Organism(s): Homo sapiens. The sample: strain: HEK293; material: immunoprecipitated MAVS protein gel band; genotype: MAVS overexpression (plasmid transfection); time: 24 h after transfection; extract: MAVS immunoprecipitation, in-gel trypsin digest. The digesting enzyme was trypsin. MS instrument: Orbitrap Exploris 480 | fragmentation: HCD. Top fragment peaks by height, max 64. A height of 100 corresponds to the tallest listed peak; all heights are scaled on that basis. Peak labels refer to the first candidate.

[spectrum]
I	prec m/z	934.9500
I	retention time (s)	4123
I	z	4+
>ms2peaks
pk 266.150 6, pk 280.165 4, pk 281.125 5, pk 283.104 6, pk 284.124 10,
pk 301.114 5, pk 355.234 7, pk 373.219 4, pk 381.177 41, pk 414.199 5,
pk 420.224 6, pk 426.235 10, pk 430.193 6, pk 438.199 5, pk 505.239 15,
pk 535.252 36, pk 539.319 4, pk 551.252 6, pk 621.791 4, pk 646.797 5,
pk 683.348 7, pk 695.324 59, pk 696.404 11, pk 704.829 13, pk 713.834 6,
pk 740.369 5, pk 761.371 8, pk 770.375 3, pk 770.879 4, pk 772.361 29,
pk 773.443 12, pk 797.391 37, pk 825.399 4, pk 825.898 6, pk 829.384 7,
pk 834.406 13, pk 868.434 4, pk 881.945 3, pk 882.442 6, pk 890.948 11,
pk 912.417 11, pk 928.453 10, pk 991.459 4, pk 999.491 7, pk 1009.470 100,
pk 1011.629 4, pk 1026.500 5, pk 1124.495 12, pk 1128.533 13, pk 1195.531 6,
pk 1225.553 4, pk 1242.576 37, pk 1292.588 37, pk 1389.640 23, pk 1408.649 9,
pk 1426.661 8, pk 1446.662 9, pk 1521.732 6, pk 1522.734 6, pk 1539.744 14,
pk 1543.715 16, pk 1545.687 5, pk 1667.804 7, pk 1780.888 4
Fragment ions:
mz,ion
430.193,y4
683.348,y6 +PR
740.369,y7 +G
797.391,y8 +G
912.417,y9 +D
1009.470,y10 +P
505.239,y10 2+
1124.495,y11 +D
1195.531,y12 +A
1292.588,y13 +P
646.797,y13 2+
1389.640,y14 +P
695.324,y14 2+
1446.662,y15 +G
1543.715,y16 +P
772.361,y16 2+
829.384,b8
928.453,b9 +V
999.491,b10 +A
1128.533,b11 +E
1242.576,b12 +N
621.791,b12 2+
1426.661,b14 +PS
713.834,b14 2+
1539.744,b15 +I
770.375,b15 2+
1667.804,b16 +Q
834.406,b16 2+
1780.888,b17 +L
890.948,b17 2+
991.459,y10-H2O
1026.500,y21-H2O 2+
1225.553,b12-NH3
1408.649,b14-H2O
704.829,b14-H2O 2+
1521.732,b15-H2O
761.371,b15-H2O 2+
825.399,b16-H2O 2+
825.898,b16-NH3 2+
881.945,b17-H2O 2+
882.442,b17-NH3 2+
266.150,internal-PPA
283.104,internal-EGN-H2O
284.124,internal-PAD
301.114,internal-EGN
355.234,internal-IQL
381.177,internal-PPAD
414.199,internal-VAEN
420.224,internal-PGPPA
426.235,internal-PSIQ
535.252,internal-PGPPAD
539.319,internal-PSIQL
770.879,b15 2+ 13C
1522.734,b15-H2O 13C
Peptide call: SEGTFGIHVAENPSIQLLEGNPGPPADPDGGPRPQAD, probability 0.99
Modifications: none
Theoretical neutral mass: 3735.7765 Da
Matched intensity: 93%
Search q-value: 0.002
Observed mass: 3735.771 Da
Residues whose order the peaks leave open: S1-H8, P13-S14, L18-N21, P32-R33, P34-D37